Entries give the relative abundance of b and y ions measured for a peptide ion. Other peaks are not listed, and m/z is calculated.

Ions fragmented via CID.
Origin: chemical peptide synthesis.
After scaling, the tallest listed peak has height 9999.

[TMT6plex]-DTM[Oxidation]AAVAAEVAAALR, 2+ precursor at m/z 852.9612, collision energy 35
```text
(288.203,400) y2
(345.197,4599) b1
(359.240,400) y3
(430.277,800) y4
(446.245,2500) b2
(501.314,1800) y5
(521.306,1400) y11^2
(593.280,2400) b3
(600.383,9999) y6
(664.317,1600) b4
(729.425,2099) y7
(735.354,4399) b5
(800.462,5698) y8
(834.423,4699) b6
(871.500,9999) y9
(905.460,3100) b7
(970.568,6601) y10
(976.497,1500) b8
(1041.605,8798) y11
(1105.540,4399) b9
(1112.642,5600) y12
(1204.608,1300) b10
(1259.678,800) y13
(1275.645,1000) b11
(1346.682,1000) b12
(1360.725,3100) y14
(1417.719,900) b13
(1530.803,1300) b14
```

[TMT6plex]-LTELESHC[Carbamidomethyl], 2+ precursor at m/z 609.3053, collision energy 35
```text
(179.048,600) y1
(316.107,2600) y2
(343.254,300) b1
(403.139,4699) y3
(444.302,200) b2
(520.285,7402) b7^2
(532.182,500) y4
(573.345,1700) b3
(645.266,700) y5
(686.429,1700) b4
(774.309,200) y6
(815.471,9999) b5
(875.356,700) y7
(902.503,8398) b6
(1039.562,1400) b7
```

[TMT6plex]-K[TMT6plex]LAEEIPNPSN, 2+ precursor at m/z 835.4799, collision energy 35
```text
(317.146,1500) y3
(515.321,1100) b5^2
(528.241,2600) y5
(571.863,2800) b6^2
(587.428,300) b1
(620.389,600) b7^2
(641.325,400) y6
(677.411,4799) b8^2
(700.512,200) b2
(725.937,400) b9^2
(769.453,2400) b10^2
(771.549,300) b3
(900.592,500) b4
(1029.635,1899) b5
(1142.719,9999) b6
(1353.814,1600) b8
```

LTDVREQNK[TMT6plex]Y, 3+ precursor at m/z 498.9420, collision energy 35
```text
(182.081,400) y1
(215.139,900) b2
(330.166,600) b3
(421.722,300) b7^2
(429.234,200) b4
(455.745,200) y5^2
(478.743,1200) b8^2
(533.796,200) y6^2
(539.339,300) y2
(583.330,1300) y7^2
(640.843,9999) y8^2
(653.382,200) y3
(657.372,1500) b9^2
(691.367,2600) y9^2
```

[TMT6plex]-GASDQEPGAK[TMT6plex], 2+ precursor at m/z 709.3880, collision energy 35
```text
(287.192,500) b1
(358.229,600) b2
(376.276,1500) y1
(445.261,600) b3
(447.313,500) y2
(487.261,100) y7^2
(504.334,400) y3
(560.288,8900) b4
(566.296,200) y9^2
(601.387,9999) y4
(688.346,2600) b5
(730.430,500) y5
(817.389,6601) b6
(858.488,3200) y6
(914.442,200) b7
(971.463,300) b8
(973.515,500) y7
(1042.500,1100) b9
(1060.547,900) y8
(1131.584,300) y9
```

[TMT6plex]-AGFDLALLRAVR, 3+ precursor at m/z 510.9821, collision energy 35
```text
(175.119,800) y1
(301.207,200) b1
(345.224,500) y3
(358.229,200) b2
(364.250,200) y6^2
(399.769,200) y7^2
(456.311,9999) y8^2
(501.326,200) y4
(505.297,100) b3
(587.359,100) y10^2
(593.861,700) b9^2
(614.410,100) y5
(615.870,800) y11^2
(620.324,7797) b4
(629.379,1300) b10^2
(678.914,3701) b11^2
(733.408,1000) b5
(804.445,1100) b6
(917.529,300) b7
```

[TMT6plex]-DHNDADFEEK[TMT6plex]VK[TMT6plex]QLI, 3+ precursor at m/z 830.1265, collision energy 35
```text
(345.197,1200) b1
(449.199,200) b6^2
(482.256,300) b2
(593.918,1500) y6^2
(596.299,300) b3
(651.775,200) b9^2
(658.439,1800) y7^2
(711.326,3601) b4
(722.961,600) y8^2
(730.502,1700) y4
(782.363,500) b5
(796.495,9999) y9^2
(854.008,400) y10^2
(879.939,1000) b11^2
(889.527,5400) y11^2
(897.390,3798) b6
(947.040,500) y12^2
(1004.062,700) y13^2
(1044.458,600) b7
(1058.568,300) b12^2
(1072.591,3601) y14^2
(1122.597,200) b13^2
(1173.501,700) b8
(1186.829,300) y6
(1302.544,400) b9
(1315.871,200) y7
(1591.982,100) y9
```

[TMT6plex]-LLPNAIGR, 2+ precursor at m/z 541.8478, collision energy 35
```text
(175.119,700) y1
(232.140,200) y2
(314.182,100) y6^2
(343.254,5497) b1
(345.224,300) y3
(416.262,400) y4
(456.338,7499) b2
(530.305,300) y5
(627.357,9999) y6
(667.434,2400) b4
(738.471,4699) b5
(740.441,6498) y7
(851.555,2500) b6
(908.577,2199) b7
```

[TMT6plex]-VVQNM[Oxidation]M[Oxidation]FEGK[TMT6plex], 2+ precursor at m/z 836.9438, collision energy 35
```text
(329.239,5527) b1
(376.276,1842) y1
(428.307,4211) b2
(433.297,9999) y2
(556.366,3684) b3
(559.265,526) y7^2
(562.340,2368) y3
(670.409,2895) b4
(672.828,1053) y9^2
(709.408,3420) y4
(817.444,1842) b5
(856.444,1578) y5
(964.479,789) b6
(1003.479,789) y6
(1111.548,789) b7
(1117.522,2895) y7
(1240.590,5000) b8
(1245.581,2368) y8
(1297.612,1316) b9
(1344.649,3947) y9
```

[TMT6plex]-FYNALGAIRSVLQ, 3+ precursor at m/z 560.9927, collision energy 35
```text
(260.160,1100) y2
(301.685,200) y5^2
(377.239,900) b1
(393.745,100) y7^2
(422.256,500) y8^2
(446.261,700) y4
(478.798,300) y9^2
(514.317,300) y10^2
(540.302,2400) b2
(571.338,200) y11^2
(602.362,600) y5
(618.359,1700) b9^2
(652.870,200) y12^2
(654.345,400) b3
(661.875,700) b10^2
(711.409,6899) b11^2
(715.446,600) y6
(725.382,1100) b4
(767.951,9999) b12^2
(786.483,200) y7
(838.466,300) b5
(843.505,1200) y8
(895.488,100) b6
(956.589,100) y9
(966.525,200) b7
```